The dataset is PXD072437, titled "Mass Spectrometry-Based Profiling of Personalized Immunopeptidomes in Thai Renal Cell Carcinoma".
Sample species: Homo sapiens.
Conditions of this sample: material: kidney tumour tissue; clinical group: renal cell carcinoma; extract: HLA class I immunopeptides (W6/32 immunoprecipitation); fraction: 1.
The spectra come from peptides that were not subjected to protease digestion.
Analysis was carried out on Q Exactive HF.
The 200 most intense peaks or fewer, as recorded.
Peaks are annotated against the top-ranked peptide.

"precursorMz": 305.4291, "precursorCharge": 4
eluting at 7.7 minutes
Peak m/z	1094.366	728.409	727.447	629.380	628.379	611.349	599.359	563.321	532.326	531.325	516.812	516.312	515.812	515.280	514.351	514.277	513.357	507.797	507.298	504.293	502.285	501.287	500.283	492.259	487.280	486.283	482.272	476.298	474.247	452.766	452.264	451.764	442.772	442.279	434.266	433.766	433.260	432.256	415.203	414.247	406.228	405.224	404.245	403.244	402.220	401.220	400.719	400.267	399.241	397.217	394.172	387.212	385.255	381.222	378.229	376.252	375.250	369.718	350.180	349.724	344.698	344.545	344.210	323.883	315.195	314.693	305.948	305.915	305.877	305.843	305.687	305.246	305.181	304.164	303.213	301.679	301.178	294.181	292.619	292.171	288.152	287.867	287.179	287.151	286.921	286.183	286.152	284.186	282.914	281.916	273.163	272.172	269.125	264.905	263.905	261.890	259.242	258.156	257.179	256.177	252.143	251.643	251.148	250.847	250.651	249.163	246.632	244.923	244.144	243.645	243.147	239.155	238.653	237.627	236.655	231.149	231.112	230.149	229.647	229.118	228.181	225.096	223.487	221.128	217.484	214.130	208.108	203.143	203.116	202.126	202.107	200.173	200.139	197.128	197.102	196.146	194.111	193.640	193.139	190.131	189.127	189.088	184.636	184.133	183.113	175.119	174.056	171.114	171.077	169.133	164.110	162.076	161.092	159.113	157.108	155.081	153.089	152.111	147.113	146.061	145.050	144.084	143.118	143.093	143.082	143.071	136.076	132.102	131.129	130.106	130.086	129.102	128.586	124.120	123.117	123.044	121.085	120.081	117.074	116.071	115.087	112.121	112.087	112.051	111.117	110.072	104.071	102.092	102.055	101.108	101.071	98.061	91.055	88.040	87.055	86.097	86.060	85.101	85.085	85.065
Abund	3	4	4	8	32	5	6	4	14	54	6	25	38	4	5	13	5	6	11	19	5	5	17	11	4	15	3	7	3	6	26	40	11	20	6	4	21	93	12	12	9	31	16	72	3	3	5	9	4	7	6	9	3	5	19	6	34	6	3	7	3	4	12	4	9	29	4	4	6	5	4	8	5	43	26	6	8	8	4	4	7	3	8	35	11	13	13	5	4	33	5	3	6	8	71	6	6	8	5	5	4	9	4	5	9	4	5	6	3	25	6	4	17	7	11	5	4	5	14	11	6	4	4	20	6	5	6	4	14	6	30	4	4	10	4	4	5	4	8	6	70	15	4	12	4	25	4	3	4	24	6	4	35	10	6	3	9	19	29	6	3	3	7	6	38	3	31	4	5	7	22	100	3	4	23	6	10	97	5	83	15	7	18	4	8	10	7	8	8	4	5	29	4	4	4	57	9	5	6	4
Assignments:
y(1) 147.11
y(2) 303.21
y(2)++ 152.11
y(3) 432.26
y(4) 531.33
y(5) 628.38
y(5)++ 314.69
y(6) 727.45
y(7)++ 442.28
y(8)++ 515.81
y(8)+++ 344.21
b(2) 189.09
b(4) 492.26
b(4)++ 246.63
y(1)-H2O 129.10
y(1)-NH3 130.09
y(3)-H2O 414.25
y(5)-NH3 611.35
y(8)-NH3++ 507.30
b(2)-H2O 171.08
b(4)-H2O 474.25
b(4)-H2O++ 237.63
a(2) 161.09
internal TFR-H2O 387.21
internal FRV 403.24
internal TFR 405.22
internal PVER 482.27
internal TFRV 504.29
Imm-K 101.11
Imm-E 102.06
Imm-R-NH3 112.09
Imm-F 120.08
Imm-F 13C 121.09
y(1)-H2O 13C 130.11
y(5)++ 13C 315.20
y(8)+++ 13C 344.55
internal FRV 13C 404.25
internal TFR 13C 406.23
y(3) 13C 433.26
y(3) 13C2 434.27
y(8)-NH3++ 13C 507.80
y(8)++ 13C 516.31
y(8)++ 13C2 516.81
y(4) 13C 532.33
y(5) 13C 629.38
Proposed sequence: STFRVPVERK
ID confidence: confident
PTMs: none
Elemental formula: C54H91N17O15
Calculated mass: 1217.6881 Da
Backbone bonds with an ion: 8 of 9
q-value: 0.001
Order not shown by the fragments: S1-T2